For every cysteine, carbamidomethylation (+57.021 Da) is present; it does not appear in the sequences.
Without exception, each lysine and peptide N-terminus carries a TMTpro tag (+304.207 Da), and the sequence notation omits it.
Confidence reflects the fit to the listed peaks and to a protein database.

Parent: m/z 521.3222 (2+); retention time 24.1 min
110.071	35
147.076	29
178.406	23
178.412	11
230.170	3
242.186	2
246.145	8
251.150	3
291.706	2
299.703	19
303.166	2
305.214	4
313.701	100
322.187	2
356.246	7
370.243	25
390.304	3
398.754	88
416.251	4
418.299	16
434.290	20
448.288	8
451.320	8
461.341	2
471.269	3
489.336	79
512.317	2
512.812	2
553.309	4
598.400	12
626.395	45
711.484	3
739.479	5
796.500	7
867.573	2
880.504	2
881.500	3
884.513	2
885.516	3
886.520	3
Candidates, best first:
- LAHLGVQ | 0.99
Calculated mass: 1040.6303 Da
Precursor mass error: -0.5 ppm
Matched intensity: 64%
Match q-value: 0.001
Protein: Dolichyl-diphosphooligosaccharide--protein glycosyltransferase subunit 1 (RPN1, P04843)
Position in protein: 81-87
Organism: Homo sapiens
Peak assignments: 110.071 imm(H) | 147.076 y1 | 246.145 y2 | 251.150 internal-HL | 303.166 y3 | 305.214 intact tag | 322.187 internal-AHL | 370.243 b4 2+ | 390.304 a1 | 398.754 b5 2+ | 416.251 y4 | 418.299 b1 | 448.288 b6 2+ | 461.341 a2 | 489.336 b2 | 512.317 parent-H2O 2+ | 512.812 parent-NH3 2+ | 553.309 y5 | 598.400 a3 | 626.395 b3 | 711.484 a4 | 739.479 b4 | 796.500 b5

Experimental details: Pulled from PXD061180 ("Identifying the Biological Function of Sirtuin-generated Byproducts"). Sampled organism(s): Homo sapiens. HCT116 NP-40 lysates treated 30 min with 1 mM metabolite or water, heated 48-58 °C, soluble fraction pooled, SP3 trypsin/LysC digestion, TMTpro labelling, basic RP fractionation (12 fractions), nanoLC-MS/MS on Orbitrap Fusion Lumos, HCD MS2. Conditions of this sample: strain: HCT116; material: cell lysate; extract: soluble fraction after 48-58 °C heat gradient; multiplexed treatments: water control, O-acetyl-ADP-ribose, ADP-ribose, nicotinamide, NAD, AMP (1 mM each). Enzymatic digestion was performed using trypsin. Run on Orbitrap Fusion Lumos, fragmented with HCD.